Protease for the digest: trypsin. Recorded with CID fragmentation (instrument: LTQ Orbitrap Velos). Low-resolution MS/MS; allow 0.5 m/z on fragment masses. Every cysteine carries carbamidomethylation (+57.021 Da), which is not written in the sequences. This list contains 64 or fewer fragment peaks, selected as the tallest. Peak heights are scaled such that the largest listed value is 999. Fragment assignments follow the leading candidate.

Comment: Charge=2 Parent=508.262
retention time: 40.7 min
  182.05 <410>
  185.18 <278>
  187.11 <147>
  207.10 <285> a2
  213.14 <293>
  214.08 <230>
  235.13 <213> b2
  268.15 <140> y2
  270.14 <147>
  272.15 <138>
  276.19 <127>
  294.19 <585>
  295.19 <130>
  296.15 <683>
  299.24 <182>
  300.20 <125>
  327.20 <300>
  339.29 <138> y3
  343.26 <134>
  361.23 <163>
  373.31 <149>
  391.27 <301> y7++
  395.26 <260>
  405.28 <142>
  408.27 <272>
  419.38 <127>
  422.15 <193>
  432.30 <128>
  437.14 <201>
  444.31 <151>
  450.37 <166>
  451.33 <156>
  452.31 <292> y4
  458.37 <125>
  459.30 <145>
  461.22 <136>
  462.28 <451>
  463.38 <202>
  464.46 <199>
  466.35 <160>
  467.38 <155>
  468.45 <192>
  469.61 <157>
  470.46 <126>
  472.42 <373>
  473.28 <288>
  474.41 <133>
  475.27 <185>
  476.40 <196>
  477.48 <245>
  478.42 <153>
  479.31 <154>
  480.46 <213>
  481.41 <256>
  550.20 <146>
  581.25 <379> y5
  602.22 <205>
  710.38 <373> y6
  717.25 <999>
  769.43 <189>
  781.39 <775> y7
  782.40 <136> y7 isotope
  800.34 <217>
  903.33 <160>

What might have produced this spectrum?
AYAEELASR[Label:13C(6)]
Chance of being right: 0.99
Runners-up: n/a

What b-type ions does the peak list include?
b2.

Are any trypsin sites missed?
No site was missed.

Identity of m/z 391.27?
You are looking at y7++ at m/z 391.27, which corresponds to the last 7 residues (AEELASR), charge 2+.

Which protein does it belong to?
Inactive hydroxysteroid dehydrogenase-like protein 1 (HSDL1, Q3SXM5), residues 82 to 90.